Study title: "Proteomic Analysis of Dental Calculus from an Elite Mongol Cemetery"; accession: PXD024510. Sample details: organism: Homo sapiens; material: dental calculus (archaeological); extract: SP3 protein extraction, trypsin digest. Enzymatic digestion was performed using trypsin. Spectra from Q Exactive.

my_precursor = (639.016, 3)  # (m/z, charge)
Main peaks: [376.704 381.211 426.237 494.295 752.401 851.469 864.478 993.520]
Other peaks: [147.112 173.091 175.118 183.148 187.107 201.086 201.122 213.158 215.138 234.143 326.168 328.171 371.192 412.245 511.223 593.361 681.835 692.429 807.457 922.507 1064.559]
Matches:
1. GNRVPLDVAEGDVVIFSK	0.99
PTMs: none
Molecular formula: C85H139N23O27
Calculated mass: 1914.0211 Da
Explained intensity: 91%
Bonds covered: 12 of 17
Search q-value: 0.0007
Order taken from the database: G1-R3, V4-D7
Matched peaks: 147.11 -> y1; 234.14 -> y2; 381.21 -> y3; 494.30 -> y4; 593.36 -> y5; 692.43 -> y6; 807.46 -> y7; 864.48 -> y8; 993.52 -> y9; 1064.56 -> y10; 328.17 -> b3; 752.40 -> b7; 376.70 -> b7^2; 851.47 -> b8; 426.24 -> b8^2; 922.51 -> b9; 173.09 -> int(AE-CO); 201.09 -> int(AE); 213.16 -> int(VI); 326.17 -> int(PLD); 371.19 -> int(GDVV)